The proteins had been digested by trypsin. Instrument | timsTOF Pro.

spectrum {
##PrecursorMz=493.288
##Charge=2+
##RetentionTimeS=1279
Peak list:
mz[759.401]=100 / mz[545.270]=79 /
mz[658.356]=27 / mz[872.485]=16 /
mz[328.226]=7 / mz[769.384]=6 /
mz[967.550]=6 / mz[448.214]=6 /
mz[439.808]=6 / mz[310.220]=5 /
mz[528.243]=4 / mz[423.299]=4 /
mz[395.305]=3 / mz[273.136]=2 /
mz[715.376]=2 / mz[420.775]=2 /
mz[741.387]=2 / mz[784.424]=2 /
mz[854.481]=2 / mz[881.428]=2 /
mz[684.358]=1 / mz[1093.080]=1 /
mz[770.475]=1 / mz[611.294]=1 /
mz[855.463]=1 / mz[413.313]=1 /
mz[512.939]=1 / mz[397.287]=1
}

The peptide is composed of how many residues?
It contains 9 residues.

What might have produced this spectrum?
LLTLPSGER
Estimated confidence: almost certain, 99%

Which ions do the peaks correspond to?
273.14 y(5)^2
328.23 b(3)
423.30 b(4)-H2O
448.21 y(4)
528.24 y(5)-NH3
545.27 y(5)
658.36 y(6)
741.39 y(7)-H2O
759.40 y(7)
854.48 y(8)-H2O
855.46 y(8)-NH3
872.49 y(8)

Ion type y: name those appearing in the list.
y4, y5, y6, y7 and y8.